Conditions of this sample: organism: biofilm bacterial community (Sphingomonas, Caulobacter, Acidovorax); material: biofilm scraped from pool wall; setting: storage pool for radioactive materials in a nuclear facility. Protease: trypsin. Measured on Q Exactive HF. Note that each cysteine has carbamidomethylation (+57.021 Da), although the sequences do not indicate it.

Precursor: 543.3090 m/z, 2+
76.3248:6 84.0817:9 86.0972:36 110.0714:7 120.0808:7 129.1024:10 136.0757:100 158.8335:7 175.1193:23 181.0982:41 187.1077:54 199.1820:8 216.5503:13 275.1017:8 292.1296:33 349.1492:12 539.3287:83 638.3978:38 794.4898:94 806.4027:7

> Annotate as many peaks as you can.
y1 +R at 175.12, y5 at 539.33, y6 +V at 638.40, y8 +GV at 794.49, b2 +YQ at 292.13, b3 +G at 349.15, b2-17 at 275.10, Y immonium at 136.08

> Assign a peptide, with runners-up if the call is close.
YQGVVPPVAR
Posterior probability: 99%